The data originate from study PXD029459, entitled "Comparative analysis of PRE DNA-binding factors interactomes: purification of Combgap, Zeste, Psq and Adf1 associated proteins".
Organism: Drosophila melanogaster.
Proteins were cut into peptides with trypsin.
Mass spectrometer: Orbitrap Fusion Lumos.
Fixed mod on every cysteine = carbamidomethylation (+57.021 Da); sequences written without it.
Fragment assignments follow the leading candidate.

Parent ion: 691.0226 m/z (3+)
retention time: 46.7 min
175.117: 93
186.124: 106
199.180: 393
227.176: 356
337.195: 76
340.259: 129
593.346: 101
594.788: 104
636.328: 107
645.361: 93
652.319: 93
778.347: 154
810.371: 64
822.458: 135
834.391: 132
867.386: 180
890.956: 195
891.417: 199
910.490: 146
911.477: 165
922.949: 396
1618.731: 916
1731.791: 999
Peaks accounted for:
y1: 175.117
y6: 645.361
y11 2+: 594.788
y12 2+: 652.319
y15: 1618.731
y16: 1731.791
y17 2+: 922.949
b2: 227.176
b3: 340.259
a2: 199.180
Plausible peptides:
1) IIILDEADSM[Oxidation]THAAQSALR 90%
Molecular formula: C87H147N25O31S | Protein match: Replication factor C subunit 2 (Rfc37, Q9VX15) | Position in protein: 137-155 | Protein's organism: Drosophila melanogaster | Residues the ladder does not order: D5-A7, S9-A13, A14-L18